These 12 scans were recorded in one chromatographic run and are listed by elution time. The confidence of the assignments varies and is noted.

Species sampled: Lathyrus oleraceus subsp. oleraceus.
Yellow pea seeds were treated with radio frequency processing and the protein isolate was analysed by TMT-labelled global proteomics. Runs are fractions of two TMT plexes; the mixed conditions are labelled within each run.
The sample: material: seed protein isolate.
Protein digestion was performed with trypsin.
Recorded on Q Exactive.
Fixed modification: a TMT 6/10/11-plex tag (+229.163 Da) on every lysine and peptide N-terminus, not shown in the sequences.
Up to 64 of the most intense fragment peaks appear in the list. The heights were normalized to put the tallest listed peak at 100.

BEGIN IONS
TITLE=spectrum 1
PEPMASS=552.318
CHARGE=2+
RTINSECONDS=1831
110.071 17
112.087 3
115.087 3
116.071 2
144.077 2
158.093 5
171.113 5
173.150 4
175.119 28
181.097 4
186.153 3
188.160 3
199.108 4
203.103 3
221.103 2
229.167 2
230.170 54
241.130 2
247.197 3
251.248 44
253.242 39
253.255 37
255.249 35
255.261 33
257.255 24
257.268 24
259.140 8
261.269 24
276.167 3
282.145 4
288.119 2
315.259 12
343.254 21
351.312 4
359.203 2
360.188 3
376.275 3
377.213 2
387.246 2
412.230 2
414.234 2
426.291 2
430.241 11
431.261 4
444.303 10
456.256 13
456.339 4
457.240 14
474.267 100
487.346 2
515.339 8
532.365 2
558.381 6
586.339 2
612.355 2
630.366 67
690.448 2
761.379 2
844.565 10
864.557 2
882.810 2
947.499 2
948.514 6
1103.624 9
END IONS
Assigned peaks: y1 (175.119); y2 (276.167); y3 (377.213); y4 (474.267); y7 (761.379); b1 (343.254); b2 (444.303); b3 (515.339); b4 (630.366); y1-NH3 (158.093); y2-NH3 (259.140); y3-H2O (359.203); y3-NH3 (360.188); y4-H2O (456.256); y4-NH3 (457.240); b2-H2O (426.291); b4-H2O (612.355); a1 (315.259); a3 (487.346); prec (1103.624); PT-CO internal (171.113); PT-H2O internal (181.097); PT internal (199.108); TT internal (203.103); TAD internal (288.119); immonium R-NH3 (112.087); tag ion (230.170)
Proposed peptide: LTADPTTR
Match confidence: 0.95
Mods: only the fixed ones; Formula: C44[13C]4H83N12[15N]O16; Taxon: Pisum sativum; Measured neutral mass: 1102.621 Da

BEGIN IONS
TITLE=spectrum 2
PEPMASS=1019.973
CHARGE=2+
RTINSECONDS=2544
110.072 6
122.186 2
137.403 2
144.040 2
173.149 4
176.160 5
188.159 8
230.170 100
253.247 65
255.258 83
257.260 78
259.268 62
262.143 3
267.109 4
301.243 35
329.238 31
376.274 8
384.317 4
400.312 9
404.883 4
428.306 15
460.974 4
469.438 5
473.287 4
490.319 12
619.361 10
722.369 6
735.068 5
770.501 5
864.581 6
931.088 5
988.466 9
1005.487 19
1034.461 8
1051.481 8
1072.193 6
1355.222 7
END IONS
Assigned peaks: no ion series assigned
Proposed peptide: none found
Measured neutral mass: 2037.931 Da

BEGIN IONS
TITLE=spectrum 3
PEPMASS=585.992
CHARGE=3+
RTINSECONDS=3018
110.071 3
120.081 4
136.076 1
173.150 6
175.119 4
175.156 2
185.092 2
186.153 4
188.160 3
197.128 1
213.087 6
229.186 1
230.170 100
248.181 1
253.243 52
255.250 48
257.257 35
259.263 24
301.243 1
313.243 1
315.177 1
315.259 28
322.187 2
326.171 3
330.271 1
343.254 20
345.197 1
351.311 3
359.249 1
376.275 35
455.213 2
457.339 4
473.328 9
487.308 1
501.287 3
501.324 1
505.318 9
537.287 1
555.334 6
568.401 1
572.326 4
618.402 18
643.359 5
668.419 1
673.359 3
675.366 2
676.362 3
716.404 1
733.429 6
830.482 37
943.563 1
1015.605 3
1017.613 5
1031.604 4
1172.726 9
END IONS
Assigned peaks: y1 (175.119); b3 (501.287); b4 (572.326); b5 (643.359); tag ion (230.170)
Proposed peptide: EAAAALAAVEAQQQR
Match confidence: 0.25
Could also be: something unlisted [0.75]
Measured neutral mass: 1754.954 Da

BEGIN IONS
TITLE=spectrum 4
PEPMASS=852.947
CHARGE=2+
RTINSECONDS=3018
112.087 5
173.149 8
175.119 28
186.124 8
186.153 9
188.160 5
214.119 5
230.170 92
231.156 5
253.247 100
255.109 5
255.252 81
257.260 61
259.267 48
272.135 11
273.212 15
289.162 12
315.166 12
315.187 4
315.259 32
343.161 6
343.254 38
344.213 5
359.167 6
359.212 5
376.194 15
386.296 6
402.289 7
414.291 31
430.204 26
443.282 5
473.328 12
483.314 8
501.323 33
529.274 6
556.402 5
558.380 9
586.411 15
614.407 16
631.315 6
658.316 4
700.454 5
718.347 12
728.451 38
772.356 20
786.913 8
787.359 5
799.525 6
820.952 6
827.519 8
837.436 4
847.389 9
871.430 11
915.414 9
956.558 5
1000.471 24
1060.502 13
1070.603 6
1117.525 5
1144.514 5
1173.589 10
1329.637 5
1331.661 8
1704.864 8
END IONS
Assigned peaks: y1 (175.119); y2 (289.162); y3 (376.194); b1 (343.254); b2 (414.291); y2-NH3 (272.135); y3-NH3 (359.167); a1 (315.259); a2 (386.296); ADRS internal (430.204); immonium R-NH3 (112.087); tag ion (230.170)
Proposed peptide: LAIAMEEADRSNR
Match confidence: 0.90
Mods: only the fixed ones; Formula: C67[13C]4H122N21[15N]O24S; Taxon: Pisum sativum; Measured neutral mass: 1703.879 Da

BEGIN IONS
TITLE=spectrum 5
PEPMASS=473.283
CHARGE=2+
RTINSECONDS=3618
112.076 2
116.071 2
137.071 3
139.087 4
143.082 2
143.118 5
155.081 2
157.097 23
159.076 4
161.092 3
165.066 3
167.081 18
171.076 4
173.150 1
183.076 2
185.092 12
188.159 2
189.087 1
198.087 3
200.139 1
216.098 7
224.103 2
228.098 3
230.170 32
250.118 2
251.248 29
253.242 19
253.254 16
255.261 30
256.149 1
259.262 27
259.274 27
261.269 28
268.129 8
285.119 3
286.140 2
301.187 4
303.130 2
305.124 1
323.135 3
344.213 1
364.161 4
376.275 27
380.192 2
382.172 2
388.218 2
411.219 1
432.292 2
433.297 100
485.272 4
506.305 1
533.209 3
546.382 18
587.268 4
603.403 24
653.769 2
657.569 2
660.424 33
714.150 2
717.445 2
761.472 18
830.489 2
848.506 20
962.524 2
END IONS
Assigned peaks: no ion series assigned
Proposed peptide: unassigned
Measured neutral mass: 944.551 Da

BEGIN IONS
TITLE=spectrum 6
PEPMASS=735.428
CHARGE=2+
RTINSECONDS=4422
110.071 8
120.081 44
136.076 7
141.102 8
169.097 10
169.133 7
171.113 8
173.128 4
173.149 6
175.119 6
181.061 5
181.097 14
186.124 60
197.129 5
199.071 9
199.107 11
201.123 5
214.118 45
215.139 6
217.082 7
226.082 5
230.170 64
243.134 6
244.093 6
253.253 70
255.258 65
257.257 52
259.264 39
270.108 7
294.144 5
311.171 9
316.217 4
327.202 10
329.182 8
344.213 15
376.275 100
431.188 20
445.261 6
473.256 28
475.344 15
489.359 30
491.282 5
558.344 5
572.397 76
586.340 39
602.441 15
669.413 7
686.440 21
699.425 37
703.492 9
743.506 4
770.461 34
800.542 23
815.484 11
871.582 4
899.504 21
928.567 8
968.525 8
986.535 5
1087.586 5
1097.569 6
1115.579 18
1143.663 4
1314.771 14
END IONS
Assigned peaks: no ion series assigned
Proposed peptide: unassigned
Measured neutral mass: 1468.841 Da

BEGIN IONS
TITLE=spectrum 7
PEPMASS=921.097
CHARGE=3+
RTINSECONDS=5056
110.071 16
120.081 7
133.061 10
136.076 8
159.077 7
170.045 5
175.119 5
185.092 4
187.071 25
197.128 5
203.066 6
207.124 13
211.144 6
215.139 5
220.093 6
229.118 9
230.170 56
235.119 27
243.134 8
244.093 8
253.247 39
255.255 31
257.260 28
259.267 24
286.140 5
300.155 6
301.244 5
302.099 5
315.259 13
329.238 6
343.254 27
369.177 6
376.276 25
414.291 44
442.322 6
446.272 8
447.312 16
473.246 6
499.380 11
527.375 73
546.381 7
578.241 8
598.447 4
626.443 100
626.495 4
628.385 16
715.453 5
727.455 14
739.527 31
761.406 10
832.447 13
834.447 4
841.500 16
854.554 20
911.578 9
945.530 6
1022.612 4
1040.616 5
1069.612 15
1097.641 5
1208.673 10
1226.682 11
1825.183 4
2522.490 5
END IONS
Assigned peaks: no ion series assigned
Proposed peptide: no peptide assigned
Measured neutral mass: 2760.269 Da
A peptide near this m/z would explain some peaks: VIADVNIDVESAEIDTEGLVAK/3 at m/z 920.18, with y1 (376.276); b2 (442.322); y2 (447.312); y3 (546.381); b4 (628.385); b5 (727.455); b6 (841.500); b8 (1069.612)

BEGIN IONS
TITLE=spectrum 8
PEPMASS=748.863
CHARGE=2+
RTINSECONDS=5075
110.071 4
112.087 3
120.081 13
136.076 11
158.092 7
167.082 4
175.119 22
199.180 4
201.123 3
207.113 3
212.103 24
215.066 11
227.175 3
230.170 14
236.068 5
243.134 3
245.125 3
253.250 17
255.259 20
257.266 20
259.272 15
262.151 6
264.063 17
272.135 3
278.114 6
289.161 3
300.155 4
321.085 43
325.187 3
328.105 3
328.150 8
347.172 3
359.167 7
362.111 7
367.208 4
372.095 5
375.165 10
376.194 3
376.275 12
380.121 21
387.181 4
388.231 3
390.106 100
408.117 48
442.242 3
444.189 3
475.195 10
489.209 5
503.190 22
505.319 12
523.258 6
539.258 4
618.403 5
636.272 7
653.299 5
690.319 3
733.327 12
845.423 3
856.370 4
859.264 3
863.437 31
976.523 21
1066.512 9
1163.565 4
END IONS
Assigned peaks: no ion series assigned
Proposed peptide: none found
Measured neutral mass: 1495.711 Da

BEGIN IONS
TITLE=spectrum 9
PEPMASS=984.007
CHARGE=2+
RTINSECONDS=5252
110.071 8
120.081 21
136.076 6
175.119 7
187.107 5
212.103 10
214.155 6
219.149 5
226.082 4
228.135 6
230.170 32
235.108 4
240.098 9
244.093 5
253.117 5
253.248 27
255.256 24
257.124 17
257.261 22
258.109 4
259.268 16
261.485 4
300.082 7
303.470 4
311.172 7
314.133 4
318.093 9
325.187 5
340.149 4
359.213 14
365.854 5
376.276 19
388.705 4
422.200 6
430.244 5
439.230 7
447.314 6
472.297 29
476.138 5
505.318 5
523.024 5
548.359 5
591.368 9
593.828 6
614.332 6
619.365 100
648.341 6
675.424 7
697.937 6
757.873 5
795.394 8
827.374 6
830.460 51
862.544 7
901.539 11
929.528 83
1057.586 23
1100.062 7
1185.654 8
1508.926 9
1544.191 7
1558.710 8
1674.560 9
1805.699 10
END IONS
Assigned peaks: y2 (253.117); b1 (359.213); b2 (472.297); b3 (619.365); b5 (830.460); b6 (929.528); b7 (1057.586); b8 (1185.654); y2-H2O (235.108); a3 (591.368); a6 (901.539); PN internal (212.103); VQ internal (228.135); QQ internal (257.124); DSD-H2O internal (300.082); PNV internal (311.172); DSD internal (318.093); PNVQ internal (439.230); immonium F (120.081); tag ion (230.170)
Proposed peptide: EIFPNVQQIDSDVFS
Match confidence: 0.90
Mods: only the fixed ones; Formula: C86[13C]4H136N19[15N]O29; Taxon: Pisum sativum; Measured neutral mass: 1965.999 Da

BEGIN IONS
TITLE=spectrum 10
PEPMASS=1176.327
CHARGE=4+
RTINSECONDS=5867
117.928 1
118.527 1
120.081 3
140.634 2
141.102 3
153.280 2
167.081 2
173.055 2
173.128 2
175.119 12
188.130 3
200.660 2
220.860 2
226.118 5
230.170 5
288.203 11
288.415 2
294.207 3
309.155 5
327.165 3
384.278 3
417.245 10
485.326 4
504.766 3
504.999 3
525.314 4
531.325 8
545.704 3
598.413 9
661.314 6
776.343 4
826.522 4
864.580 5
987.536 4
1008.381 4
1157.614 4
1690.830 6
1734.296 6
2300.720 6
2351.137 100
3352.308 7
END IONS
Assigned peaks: no ion series assigned
Proposed peptide: unidentified
Measured neutral mass: 4701.279 Da

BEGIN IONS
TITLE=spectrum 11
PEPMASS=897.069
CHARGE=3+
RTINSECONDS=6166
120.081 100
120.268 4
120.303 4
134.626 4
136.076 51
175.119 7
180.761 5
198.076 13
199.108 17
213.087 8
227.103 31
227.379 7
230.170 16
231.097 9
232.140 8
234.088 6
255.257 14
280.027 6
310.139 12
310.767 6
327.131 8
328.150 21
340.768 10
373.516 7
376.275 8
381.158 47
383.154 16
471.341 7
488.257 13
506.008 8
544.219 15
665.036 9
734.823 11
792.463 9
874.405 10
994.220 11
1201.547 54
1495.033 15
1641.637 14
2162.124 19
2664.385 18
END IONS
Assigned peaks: no ion series assigned
Proposed peptide: unassigned
Measured neutral mass: 2688.185 Da

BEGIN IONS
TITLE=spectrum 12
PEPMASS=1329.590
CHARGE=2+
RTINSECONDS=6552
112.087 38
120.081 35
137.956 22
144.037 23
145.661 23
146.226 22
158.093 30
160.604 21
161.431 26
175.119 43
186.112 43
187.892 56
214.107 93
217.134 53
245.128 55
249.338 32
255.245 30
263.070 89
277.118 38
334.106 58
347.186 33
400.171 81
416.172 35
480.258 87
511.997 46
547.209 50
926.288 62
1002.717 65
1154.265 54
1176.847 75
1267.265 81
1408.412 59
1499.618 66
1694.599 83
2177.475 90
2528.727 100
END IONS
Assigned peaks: no ion series assigned
Proposed peptide: not identified
Measured neutral mass: 2657.165 Da